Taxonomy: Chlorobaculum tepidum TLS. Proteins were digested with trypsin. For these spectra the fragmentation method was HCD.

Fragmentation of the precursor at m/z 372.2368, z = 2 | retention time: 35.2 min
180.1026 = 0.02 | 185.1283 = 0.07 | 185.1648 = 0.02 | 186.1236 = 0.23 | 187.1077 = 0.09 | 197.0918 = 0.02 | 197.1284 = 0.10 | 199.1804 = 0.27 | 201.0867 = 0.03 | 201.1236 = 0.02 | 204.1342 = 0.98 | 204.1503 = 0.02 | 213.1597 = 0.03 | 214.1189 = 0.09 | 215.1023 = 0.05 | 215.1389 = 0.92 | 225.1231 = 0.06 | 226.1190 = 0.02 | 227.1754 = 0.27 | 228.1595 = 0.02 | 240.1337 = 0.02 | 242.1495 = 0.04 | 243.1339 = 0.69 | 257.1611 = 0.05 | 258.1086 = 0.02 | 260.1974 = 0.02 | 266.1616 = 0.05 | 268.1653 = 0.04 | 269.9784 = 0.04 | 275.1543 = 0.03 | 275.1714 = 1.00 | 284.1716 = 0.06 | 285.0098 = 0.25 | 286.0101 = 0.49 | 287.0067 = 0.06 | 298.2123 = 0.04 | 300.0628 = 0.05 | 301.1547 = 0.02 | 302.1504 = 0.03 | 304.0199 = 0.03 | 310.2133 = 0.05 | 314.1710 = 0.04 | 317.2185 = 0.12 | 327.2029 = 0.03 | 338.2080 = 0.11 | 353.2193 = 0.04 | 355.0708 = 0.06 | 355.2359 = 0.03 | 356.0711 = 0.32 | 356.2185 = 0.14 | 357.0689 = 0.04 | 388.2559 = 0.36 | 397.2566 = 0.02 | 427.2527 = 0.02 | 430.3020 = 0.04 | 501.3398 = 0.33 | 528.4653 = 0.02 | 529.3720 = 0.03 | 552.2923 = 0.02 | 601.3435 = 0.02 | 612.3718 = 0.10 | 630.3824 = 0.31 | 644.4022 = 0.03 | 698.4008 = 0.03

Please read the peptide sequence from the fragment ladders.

Converting the precursor at m/z 372.2368 (2+) to neutral mass gives 742.459 Da.

Reading the y ions from the C-terminus, with water plus a proton (19.018) as the start:
y2 204.1342: +185.1164 = perhaps G + K (order unknown)
y3 275.1714: +71.0372 = A
y4 388.2559: +113.0845 = L/I
y5 501.3398: +113.0839 = L/I
y6 630.3824: +129.0426 = E
Difference between MH+ and the last y ion: 113.08 = L/I

b series (read from the N-terminus; start 1.007, a proton):
b2 243.1339: +242.1266 = perhaps E + L/I, or K + N (order unknown)
b3 356.2185: +113.0846 = L/I

That gives LELLA[185.1164]; these steps do not settle the rest. L stands for leucine or isoleucine, which have the same mass.

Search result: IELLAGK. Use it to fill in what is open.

185.1164 = GK (calculated 185.116)
The peptide's calculated mass is 742.459 Da.

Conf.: almost certain
Assigned peaks:
internal LA: 185.1283
y_2-H2O: 186.1236
y_2-NH3: 187.1077
internal LL-CO: 199.1804
y_2: 204.1342
a_2: 215.1389
b_2-H2O: 225.1231
internal LL: 227.1754
internal LAG: 242.1495
b_2: 243.1339
y_3-H2O: 257.1611
y_3: 275.1714
internal LLA: 298.2123
b_3-H2O: 338.2080
internal LLAG: 355.2359
b_3: 356.2185
y_4: 388.2559
internal ELLA: 427.2527
y_5: 501.3398
y_6-H2O: 612.3718
y_6: 630.3824